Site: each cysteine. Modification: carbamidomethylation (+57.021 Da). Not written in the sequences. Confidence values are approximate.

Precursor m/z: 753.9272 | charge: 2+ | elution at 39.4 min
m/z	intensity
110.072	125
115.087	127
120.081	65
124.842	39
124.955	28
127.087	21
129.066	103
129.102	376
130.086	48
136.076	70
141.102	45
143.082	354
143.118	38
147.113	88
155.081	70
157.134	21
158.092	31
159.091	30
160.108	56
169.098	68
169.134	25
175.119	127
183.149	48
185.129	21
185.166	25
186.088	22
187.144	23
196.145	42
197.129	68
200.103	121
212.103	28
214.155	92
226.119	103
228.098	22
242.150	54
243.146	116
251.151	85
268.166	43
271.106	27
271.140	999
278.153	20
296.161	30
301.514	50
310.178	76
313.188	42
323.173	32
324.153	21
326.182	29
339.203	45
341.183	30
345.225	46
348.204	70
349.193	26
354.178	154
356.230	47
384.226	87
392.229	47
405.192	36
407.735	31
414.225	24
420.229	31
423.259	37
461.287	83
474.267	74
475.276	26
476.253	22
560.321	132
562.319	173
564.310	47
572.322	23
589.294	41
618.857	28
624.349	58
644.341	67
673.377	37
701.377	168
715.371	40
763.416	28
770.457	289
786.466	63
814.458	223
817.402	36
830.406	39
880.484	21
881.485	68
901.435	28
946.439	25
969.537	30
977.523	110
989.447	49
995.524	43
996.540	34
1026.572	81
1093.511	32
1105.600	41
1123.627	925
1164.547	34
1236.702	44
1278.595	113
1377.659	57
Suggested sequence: AAQLPGAQPIHLYK
Conf.: 99%
Calculated mass: 1505.8354 Da; Mass error: +2.9 ppm; Intensity explained: 66%; Bond coverage: 10 of 13; Protein match: Depupylase/deamidase Dop (dop, A0ABY6IHC8); Stretches of unproven order: A7-Q8, P9-I10
Identified fragments:
110.072 → imm. H
115.087 → a2
127.087 → internal PG-CO
129.066 → internal GA
129.102 → y1-H2O
130.086 → y1-NH3
136.076 → imm. Y
143.082 → b2
147.113 → y1
155.081 → internal PG
200.103 → internal AQ
214.155 → internal QL-CO
226.119 → internal QP
242.150 → internal QL
243.146 → a3
251.151 → internal IH
268.166 → internal LPG
271.140 → b3
310.178 → y2
313.188 → internal AQL
339.203 → internal QLP
348.204 → internal PIH
354.178 → internal PGAQ
356.230 → a4
384.226 → b4
423.259 → y3
461.287 → internal PIHL
560.321 → y4
562.319 → y10(2+)
618.857 → y11(2+)
624.349 → internal PIHLY
770.457 → y6
881.485 → y7-NH3
969.537 → y8
1026.572 → y9
1123.627 → y10
1236.702 → y11

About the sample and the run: The sample material stems from Streptomyces peucetius subsp. caesius. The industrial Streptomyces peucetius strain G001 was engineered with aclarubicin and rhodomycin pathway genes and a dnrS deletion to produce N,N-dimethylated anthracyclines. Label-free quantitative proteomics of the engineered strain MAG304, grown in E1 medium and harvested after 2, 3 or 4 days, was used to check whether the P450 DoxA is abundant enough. The sample was digested using trypsin. Instrument: Q Exactive HF, HCD.